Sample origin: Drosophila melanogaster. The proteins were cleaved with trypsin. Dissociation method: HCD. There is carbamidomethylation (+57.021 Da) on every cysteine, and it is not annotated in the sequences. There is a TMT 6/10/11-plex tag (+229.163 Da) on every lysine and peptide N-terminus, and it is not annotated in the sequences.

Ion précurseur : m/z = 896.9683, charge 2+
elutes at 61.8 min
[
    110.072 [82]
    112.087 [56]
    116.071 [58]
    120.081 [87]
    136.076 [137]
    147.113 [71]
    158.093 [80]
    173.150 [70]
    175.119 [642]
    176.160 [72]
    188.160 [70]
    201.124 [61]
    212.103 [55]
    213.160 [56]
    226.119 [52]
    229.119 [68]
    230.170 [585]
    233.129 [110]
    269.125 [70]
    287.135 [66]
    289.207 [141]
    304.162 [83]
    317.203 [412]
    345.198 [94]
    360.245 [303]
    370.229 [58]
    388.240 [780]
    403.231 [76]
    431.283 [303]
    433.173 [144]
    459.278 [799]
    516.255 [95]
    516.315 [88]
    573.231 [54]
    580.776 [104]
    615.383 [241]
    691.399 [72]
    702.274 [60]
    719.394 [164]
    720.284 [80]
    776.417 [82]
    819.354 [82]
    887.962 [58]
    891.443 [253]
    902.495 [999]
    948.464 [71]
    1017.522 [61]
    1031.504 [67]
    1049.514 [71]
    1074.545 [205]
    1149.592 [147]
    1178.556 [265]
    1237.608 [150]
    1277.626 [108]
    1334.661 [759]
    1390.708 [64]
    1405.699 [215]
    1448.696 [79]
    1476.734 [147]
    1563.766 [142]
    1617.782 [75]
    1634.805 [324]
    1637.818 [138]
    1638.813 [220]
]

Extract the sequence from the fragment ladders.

Taking the precursor at m/z 896.9683 with its charge of 2+, we get a neutral mass of 1791.922 Da.

y series, reading in from the C-terminus, initial value water plus a proton (19.018):
y1 175.119: +156.101 = R
y2 304.162: +129.043 = E
y3 403.231: +99.069 = V
y4 516.315: +113.084 = L/I
y5 615.383: +99.068 = V
y ion 902.495: +287.112 = a gap that may be T + W (this step gives no order)
y ion 1017.522: +115.027 = D
y ion 1074.545: +57.023 = G
y ion 1237.608: +163.063 = Y
y ion 1334.661: +97.053 = P
y ion 1405.699: +71.038 = A
y ion 1476.734: +71.035 = A
The whole peptide (MH+) lies 316.20 above the last y ion, matching S with the terminal +229.16

b ladder as read from the N-terminus, with a proton (1.007) as the base:
b1 317.203: +316.196 = S with the terminal +229.16
b2 388.240: +71.037 = A
b3 459.278: +71.038 = A
b5 719.394: +260.116 = a gap that may be L/I + M(+15.99), or P + Y (this step gives no order)
b6 776.417: +57.023 = G
b7 891.443: +115.026 = D
b8 948.464: +57.021 = G
b9 1049.514: +101.050 = T
b10 1178.556: +129.042 = E
b11 1277.626: +99.070 = V
b12 1390.708: +113.082 = L/I
What is left from the last b ion to MH+ less water: 384.21 = residues not identified by this step

The spectrum is assigned to SAAPYGDGTEVLVER, calculated mass 1791.921 Da. The ladders do not distinguish L from I.

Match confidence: 0.99
Fragment ions: {"imm(R-NH3)": 112.087, "imm(Y)": 136.076, "y1-NH3+": 158.093, "y1+": 175.119, "int. EV-CO": 201.124, "int. VL": 213.160, "int. EV": 229.119, "tag ion": 230.170, "y2-NH3+": 287.135, "a1+": 289.207, "y2+": 304.162, "b1+": 317.203, "a2+": 360.245, "b2-H2O+": 370.229, "b2+": 388.240, "y3+": 403.231, "a3+": 431.283, "int. PYGD": 433.173, "b3+": 459.278, "y4+": 516.315, "y5+": 615.383, "a5+": 691.399, "b5+": 719.394, "b6+": 776.417, "parent-H2O++": 887.962, "b7+": 891.443, "y8+": 902.495, "b8+": 948.464, "y9+": 1017.522, "b9-H2O+": 1031.504, "b9+": 1049.514, "y10+": 1074.545, "b10+": 1178.556, "y11+": 1237.608, "b11+": 1277.626, "y12+": 1334.661, "b12+": 1390.708, "y13+": 1405.699, "y14+": 1476.734}